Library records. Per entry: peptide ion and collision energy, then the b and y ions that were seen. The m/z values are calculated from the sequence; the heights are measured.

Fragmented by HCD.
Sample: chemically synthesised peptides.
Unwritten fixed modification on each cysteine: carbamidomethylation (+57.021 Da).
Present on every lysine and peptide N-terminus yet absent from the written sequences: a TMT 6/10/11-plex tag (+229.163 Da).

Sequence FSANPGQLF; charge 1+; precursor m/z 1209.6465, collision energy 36
[166.086, 3] (y1)
[279.170, 2] (y2)
[377.239, 34] (b1)
[464.271, 54] (b2)
[535.308, 51] (b3)
[561.303, 8] (y5)
[649.351, 100] (b4)
[746.403, 8] (b5)
[803.425, 17] (b6)
[931.484, 23] (b7)
[1044.568, 4] (b8)

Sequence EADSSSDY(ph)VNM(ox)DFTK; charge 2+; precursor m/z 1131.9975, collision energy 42
[359.213, 63] (b1)
[376.276, 66] (y1)
[430.250, 27] (b2)
[477.323, 32] (y2)
[545.277, 100] (b3)
[624.392, 45] (y3)
[632.309, 18] (b4)
[719.341, 13] (b5)
[739.419, 12] (y4)
[806.373, 8] (b6)
[921.400, 53] (b7)
[1164.430, 7] (b8)
[1377.541, 2] (b10)

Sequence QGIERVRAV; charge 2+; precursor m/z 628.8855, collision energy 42
[118.086, 8] (y1)
[189.123, 12] (y2)
[345.224, 32] (y3)
[358.229, 78] (b1)
[407.243, 26] (b5^2)
[415.250, 49] (b2)
[444.293, 26] (y4)
[450.275, 8] (y8^2)
[456.777, 6] (b6^2)
[528.334, 78] (b3)
[534.827, 100] (b7^2)
[570.346, 37] (b8^2)
[600.394, 43] (y5)
[657.377, 69] (b4)
[729.437, 6] (y6)
[813.478, 11] (b5)
[899.542, 25] (y8)
[912.546, 17] (b6)

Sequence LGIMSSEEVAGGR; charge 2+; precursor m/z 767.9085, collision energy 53
[175.119, 52] (y1)
[232.140, 11] (y2)
[289.162, 16] (y3)
[343.254, 57] (b1)
[360.199, 17] (y4)
[400.276, 100] (b2)
[459.267, 23] (y5)
[513.360, 61] (b3)
[588.310, 9] (y6)
[644.400, 28] (b4)
[717.353, 2] (y7)
[731.432, 15] (b5)
[804.385, 3] (y8)
[818.464, 9] (b6)
[947.507, 6] (b7)

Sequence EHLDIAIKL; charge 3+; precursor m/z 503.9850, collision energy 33
[132.102, 1] (y1)
[248.639, 5] (b2^2)
[305.182, 3] (b3^2)
[359.213, 3] (b1)
[362.695, 100] (b4^2)
[419.237, 24] (b5^2)
[454.756, 19] (b6^2)
[489.360, 34] (y2)
[496.272, 19] (b2)
[602.444, 21] (y3)
[609.356, 3] (b3)
[673.481, 21] (y4)
[724.383, 17] (b4)
[786.565, 4] (y5)
[837.467, 2] (b5)
[901.592, 4] (y6)
[908.504, 4] (b6)

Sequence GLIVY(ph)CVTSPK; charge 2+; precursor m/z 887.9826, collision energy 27
[287.192, 7] (b1)
[376.276, 33] (y1)
[400.276, 39] (b2)
[473.328, 100] (y2)
[513.360, 51] (b3)
[560.361, 40] (y3)
[612.428, 26] (b4)
[661.408, 24] (y4)
[760.477, 7] (y5)
[855.458, 11] (b5)
[920.507, 9] (y6)
[1114.557, 12] (b7)
[1163.537, 11] (y7)
[1215.605, 10] (b8)
[1262.605, 30] (y8)
[1302.637, 10] (b9)
[1375.689, 14] (y9)

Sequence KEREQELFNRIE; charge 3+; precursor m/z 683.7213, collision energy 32
[148.060, 38] (y1)
[261.145, 23] (y2)
[294.218, 15] (b1^2)
[358.739, 23] (b2^2)
[417.246, 15] (y3)
[436.790, 38] (b3^2)
[501.311, 31] (b4^2)
[531.289, 8] (y4)
[565.340, 15] (b5^2)
[587.428, 15] (b1)
[629.861, 100] (b6^2)
[667.347, 46] (y10^2)
[686.403, 46] (b7^2)
[716.471, 23] (b2)
[731.868, 8] (y11^2)
[759.938, 38] (b8^2)
[791.441, 46] (y6)
[816.959, 62] (b9^2)
[920.484, 8] (y7)
[1048.542, 23] (y8)
[1177.585, 15] (y9)